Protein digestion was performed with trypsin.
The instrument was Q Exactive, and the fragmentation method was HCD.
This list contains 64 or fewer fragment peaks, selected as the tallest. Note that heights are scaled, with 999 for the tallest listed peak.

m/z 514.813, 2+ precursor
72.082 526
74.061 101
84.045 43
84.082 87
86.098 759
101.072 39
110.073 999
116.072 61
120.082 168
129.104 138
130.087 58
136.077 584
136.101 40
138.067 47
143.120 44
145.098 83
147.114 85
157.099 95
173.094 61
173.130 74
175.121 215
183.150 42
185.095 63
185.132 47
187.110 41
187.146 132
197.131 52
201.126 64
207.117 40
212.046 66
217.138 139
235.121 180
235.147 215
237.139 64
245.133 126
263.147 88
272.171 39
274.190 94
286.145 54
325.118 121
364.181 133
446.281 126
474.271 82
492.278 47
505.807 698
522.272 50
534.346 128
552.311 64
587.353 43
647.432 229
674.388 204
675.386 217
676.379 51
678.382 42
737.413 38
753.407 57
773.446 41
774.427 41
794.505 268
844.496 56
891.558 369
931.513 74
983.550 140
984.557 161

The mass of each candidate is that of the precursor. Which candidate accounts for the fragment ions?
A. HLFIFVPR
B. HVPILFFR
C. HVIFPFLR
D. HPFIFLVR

D.

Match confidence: secure
Annotated peaks:
mz,ion
72.082,Imm-V
86.098,Imm-L/I
110.073,Imm-H
120.082,Imm-F
175.121,y1
217.138,int. PF-CO
235.121,b2
245.133,int. PF
274.190,y2
364.181,b3-H2O
446.281,y7++
505.807,prec-H2O++
534.346,y4
647.432,y5
794.505,y6
891.558,y7